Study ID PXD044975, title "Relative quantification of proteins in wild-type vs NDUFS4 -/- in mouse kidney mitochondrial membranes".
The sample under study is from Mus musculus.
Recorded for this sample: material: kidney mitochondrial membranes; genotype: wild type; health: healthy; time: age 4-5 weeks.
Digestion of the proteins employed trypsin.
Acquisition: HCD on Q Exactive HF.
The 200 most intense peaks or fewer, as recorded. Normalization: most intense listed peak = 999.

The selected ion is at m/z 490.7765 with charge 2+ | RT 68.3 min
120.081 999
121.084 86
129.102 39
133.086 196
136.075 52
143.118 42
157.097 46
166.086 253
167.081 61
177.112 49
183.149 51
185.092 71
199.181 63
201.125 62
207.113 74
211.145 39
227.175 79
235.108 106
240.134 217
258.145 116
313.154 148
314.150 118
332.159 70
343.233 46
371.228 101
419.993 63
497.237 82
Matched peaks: 166.086 y1, 313.154 y2, 497.237 y4, 258.145 b3, 371.228 b4, 240.134 b3-18, 343.233 a4, 157.097 internal PS-28, 167.081 internal PS-18, 183.149 internal LP-28, 185.092 internal PS, 199.181 internal II-28, 201.125 internal SI, 207.113 internal SF-28, 211.145 internal LP, 227.175 internal II, 235.108 internal SF, 314.150 internal PSF-18, 332.159 internal PSF, 120.081 F immonium, 121.084 F immonium isotope
Rank 1: GSIILPSFF
Estimated probability: 99%
Elemental formula: C49H73N9O12; Theoretical neutral mass: 979.5379 Da; Mass error: +0.6 ppm; Share of listed intensity explained: 87%; Bond coverage: 5 of 8; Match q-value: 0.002; Source protein: Solute carrier organic anion transporter family member 1A6 (Slco1a6, Q99J94); Protein positions: 610-618; Precursor neutral mass: 979.538 Da; Peptide ends: one end was not made by the enzyme; Stretches of unproven order: G1-I3, P6-S7